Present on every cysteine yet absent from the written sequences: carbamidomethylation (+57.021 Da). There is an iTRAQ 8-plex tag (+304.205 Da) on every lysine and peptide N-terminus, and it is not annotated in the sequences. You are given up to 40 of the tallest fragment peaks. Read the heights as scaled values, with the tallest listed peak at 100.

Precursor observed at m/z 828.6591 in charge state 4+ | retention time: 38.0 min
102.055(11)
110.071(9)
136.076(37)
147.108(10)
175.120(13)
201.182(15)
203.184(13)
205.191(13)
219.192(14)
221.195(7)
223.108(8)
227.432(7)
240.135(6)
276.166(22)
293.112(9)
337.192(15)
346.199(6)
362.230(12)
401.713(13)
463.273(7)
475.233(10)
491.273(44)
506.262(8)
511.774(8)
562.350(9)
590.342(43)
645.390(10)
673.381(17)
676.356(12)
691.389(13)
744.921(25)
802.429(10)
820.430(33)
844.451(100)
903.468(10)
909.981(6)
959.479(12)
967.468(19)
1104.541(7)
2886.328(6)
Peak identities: 844.451 y8+ | 491.273 b2+ | 590.342 b3+ | 136.076 imm. Y | 820.430 b5+ | 744.921 y11++ | 276.166 y2+ | 967.468 b6+ | 673.381 b4-H2O+ | 175.120 y1+ | 691.389 b4+ | 676.356 y6+ | 362.230 b1+ | 959.479 y9+ | 102.055 imm. E | 802.429 b5-H2O+ | 645.390 internal-PKD | 903.468 b6-CH4SO+ | 293.112 internal-YE | 562.350 a3+ | 506.262 y4+ | 1104.541 parent+++ | 463.273 a2+ | 909.981 y14++ | 240.135 internal-PAA
Proposed sequence: GEVTEM(+15.99)FSYEESNPKDPAAVTETR
Confidence in the match: 99%
Calculated monoisotopic mass: 3310.6125 Da; Bonds covered: 14 of 23; From protein: Histocompatibility minor 13 (HM13, A0A452GAF7); Measured neutral mass: 3310.607 Da

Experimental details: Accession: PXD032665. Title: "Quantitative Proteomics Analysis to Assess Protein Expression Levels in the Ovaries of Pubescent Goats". Species of origin: Capra hircus. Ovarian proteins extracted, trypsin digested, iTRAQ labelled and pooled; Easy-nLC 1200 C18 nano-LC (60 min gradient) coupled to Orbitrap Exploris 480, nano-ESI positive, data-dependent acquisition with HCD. Experimental condition: strain: Anhui white goat; material: ovary; itraq mix: prepubertal and pubertal ovaries. Enzymatic digestion was performed using trypsin.